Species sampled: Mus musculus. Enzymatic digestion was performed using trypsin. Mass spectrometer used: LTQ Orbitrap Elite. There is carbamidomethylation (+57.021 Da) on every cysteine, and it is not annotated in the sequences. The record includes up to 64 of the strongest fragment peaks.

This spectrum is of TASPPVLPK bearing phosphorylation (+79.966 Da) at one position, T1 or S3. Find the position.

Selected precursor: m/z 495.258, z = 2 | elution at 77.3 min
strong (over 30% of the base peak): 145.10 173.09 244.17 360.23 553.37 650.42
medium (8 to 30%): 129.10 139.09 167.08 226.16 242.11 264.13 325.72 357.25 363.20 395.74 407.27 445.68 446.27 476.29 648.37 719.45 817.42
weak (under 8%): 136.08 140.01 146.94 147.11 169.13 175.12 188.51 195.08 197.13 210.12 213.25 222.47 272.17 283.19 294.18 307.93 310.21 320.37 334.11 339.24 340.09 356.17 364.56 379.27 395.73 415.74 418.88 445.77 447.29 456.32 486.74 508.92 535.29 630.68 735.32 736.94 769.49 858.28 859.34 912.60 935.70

A modification at S3 accounts for b2 at 173.09 and y7 at 817.42, whereas one at T1 does not. The modification is located at S3, i.e. TAS(ph)PPVLPK.

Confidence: firm
Annotation: 129.10 -> y1-H2O, 145.10 -> a2, 147.11 -> y1, 169.13 -> int(PV-CO), 173.09 -> b2, 197.13 -> int(PV), 226.16 -> y2-H2O, 242.11 -> b3-H3PO4, 244.17 -> y2, 294.18 -> int(PPV), 310.21 -> int(PVL), 325.72 -> y6^2, 339.24 -> y3-H2O, 340.09 -> b3, 357.25 -> y3, 360.23 -> y7-H3PO4^2, 395.74 -> y8-H3PO4^2, 407.27 -> int(PPVL), 446.27 -> precursor-H3PO4^2, 456.32 -> y4, 486.74 -> precursor-NH3^2, 535.29 -> b6-H3PO4, 553.37 -> y5, 648.37 -> b7-H3PO4, 650.42 -> y6, 719.45 -> y7-H3PO4, 817.42 -> y7